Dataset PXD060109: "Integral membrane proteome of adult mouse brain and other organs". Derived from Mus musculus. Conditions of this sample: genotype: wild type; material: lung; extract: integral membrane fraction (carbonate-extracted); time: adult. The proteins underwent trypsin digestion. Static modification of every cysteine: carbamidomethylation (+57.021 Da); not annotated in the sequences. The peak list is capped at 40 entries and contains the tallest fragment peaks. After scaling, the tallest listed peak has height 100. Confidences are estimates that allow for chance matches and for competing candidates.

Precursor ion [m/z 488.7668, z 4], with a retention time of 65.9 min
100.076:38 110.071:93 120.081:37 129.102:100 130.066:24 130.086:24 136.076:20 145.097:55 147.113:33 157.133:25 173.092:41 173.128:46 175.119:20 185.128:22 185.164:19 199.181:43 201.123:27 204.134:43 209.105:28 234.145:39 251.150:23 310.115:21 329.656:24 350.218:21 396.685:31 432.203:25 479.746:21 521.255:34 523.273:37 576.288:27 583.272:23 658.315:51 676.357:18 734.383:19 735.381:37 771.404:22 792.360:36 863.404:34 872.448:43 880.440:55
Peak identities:
| m/z | ion |
|---|---|
| 147.11 | y1 |
| 204.13 | y2 |
| 521.26 | y5 |
| 658.32 | y6 |
| 329.66 | y6++ |
| 771.40 | y7 |
| 872.45 | y8 |
| 523.27 | y15+++ |
| 173.09 | b2 |
| 129.10 | y1-H2O |
| 130.09 | y1-NH3 |
| 209.11 | y4-NH3++ |
| 145.10 | a2 |
| 350.22 | internal-VIH |
| 110.07 | imm(H) |
Proposed sequence: ATVIHATVTSVTLHSTEGK (high)
Modified residues: none | Theoretical neutral mass: 1951.0375 Da | Precursor mass error: +0.3 ppm | Cleavages seen: 8 of 18 | Species: Mus musculus | Order not shown by the fragments: A1-T2, V3-I4, H5-V11, S15-E17